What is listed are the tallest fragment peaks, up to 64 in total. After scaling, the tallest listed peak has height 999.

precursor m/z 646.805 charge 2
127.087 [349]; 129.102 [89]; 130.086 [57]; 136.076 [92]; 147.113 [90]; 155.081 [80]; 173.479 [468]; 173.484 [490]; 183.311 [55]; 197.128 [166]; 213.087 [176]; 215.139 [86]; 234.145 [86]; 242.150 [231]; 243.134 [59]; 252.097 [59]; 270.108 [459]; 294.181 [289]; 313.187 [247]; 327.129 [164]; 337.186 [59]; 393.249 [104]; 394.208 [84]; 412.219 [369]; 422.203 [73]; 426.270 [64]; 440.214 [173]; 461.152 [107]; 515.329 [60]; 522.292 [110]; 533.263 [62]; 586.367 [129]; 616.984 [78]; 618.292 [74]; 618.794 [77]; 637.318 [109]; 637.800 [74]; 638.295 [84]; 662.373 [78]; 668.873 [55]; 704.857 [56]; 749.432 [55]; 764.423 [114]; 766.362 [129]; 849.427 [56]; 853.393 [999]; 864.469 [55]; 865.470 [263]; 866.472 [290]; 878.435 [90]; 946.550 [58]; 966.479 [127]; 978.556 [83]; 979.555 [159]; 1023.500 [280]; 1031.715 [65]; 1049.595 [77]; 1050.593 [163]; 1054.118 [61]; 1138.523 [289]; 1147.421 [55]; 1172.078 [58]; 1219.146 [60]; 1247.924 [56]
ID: GPDGLSEDEVFK
Probability correct: 0.99
Next best: none
Formula: C56H85N13O22
Calculated monoisotopic mass: 1291.5932 Da
Share of listed intensity explained: 52%
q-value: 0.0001
Observed mass: 1291.595 Da
Order not fixed by the main ion series: none
Ion assignments:
127.087 [349] a2+; 129.102 [89] y1-H2O+; 130.086 [57] y1-NH3+; 136.076 [92] ?; 147.113 [90] y1+; 155.081 [80] b2+; 173.479 [468] ?; 173.484 [490] ?; 183.311 [55] ?; 197.128 [166] ?; 213.087 [176] int(PD); 215.139 [86] ?; 234.145 [86] ?; 242.150 [231] ?; 243.134 [59] ?; 252.097 [59] b3-H2O+; 270.108 [459] b3+; 294.181 [289] y2+; 313.187 [247] ?; 327.129 [164] b4+; 337.186 [59] ?; 393.249 [104] y3+; 394.208 [84] ?; 412.219 [369] a5+; 422.203 [73] b5-H2O+; 426.270 [64] ?; 440.214 [173] b5+; 461.152 [107] int(SEDE); 515.329 [60] ?; 522.292 [110] y4+; 533.263 [62] ?; 586.367 [129] ?; 616.984 [78] ?; 618.292 [74] y11++; 618.794 [77] y11++ isotope; 637.318 [109] y5+; 637.800 [74] precursor-H2O++; 638.295 [84] precursor-NH3++; 662.373 [78] ?; 668.873 [55] ?; 704.857 [56] ?; 749.432 [55] ?; 764.423 [114] ?; 766.362 [129] y6+; 849.427 [56] ?; 853.393 [999] y7+; 864.469 [55] ?; 865.470 [263] ?; 866.472 [290] ?; 878.435 [90] ?; 946.550 [58] ?; 966.479 [127] y8+; 978.556 [83] ?; 979.555 [159] ?; 1023.500 [280] y9+; 1031.715 [65] ?; 1049.595 [77] ?; 1050.593 [163] ?; 1054.118 [61] ?; 1138.523 [289] y10+; 1147.421 [55] ?; 1172.078 [58] ?; 1219.146 [60] ?; 1247.924 [56] ?
Probable co-eluting peptide: AAVAITTTDLVSK (2+, m/z 645.37): y2+ 234.145, b3+ 242.150, b4+ 313.187, b5+ 426.270, y6+ 662.373, y8+ 864.469

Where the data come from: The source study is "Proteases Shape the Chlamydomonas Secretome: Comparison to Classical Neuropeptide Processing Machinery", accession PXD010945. This sample is of Chlamydomonas reinhardtii origin. Peptides were generated by digestion with trypsin. MS instrument: Orbitrap Fusion | fragmentation: HCD.